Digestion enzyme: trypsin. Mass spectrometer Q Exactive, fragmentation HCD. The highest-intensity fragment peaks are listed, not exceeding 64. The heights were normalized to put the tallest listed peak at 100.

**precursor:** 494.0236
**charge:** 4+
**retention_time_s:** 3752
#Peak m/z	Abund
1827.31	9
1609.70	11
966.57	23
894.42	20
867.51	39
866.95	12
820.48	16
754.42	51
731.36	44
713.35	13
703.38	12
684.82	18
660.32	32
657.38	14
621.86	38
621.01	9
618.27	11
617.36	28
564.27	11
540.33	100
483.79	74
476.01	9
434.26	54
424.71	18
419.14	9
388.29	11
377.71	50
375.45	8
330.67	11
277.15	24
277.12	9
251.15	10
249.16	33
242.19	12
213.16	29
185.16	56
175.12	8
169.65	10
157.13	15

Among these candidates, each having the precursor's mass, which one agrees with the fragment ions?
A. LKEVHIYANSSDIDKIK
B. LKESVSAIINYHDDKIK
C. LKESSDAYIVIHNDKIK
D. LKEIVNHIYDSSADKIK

C, i.e. LKESSDAYIVIHNDKIK.

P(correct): 99%
Labelled peaks:
| m/z | ion |
|---|---|
| 388.29 | y3 |
| 617.36 | y5 |
| 754.42 | y6 |
| 377.71 | y6²⁺ |
| 867.51 | y7 |
| 434.26 | y7²⁺ |
| 966.57 | y8 |
| 483.79 | y8²⁺ |
| 540.33 | y9²⁺ |
| 621.86 | y10²⁺ |
| 657.38 | y11²⁺ |
| 242.19 | b2 |
| 660.32 | b6 |
| 330.67 | b6²⁺ |
| 731.36 | b7 |
| 894.42 | b8 |
| 713.35 | b7-H2O |
| 185.16 | internal-IV-CO |
| 213.16 | internal-IV |
| 249.16 | internal-YI-CO |
| 251.15 | internal-IH |
| 277.15 | internal-YI |
| 419.14 | internal-ESSD |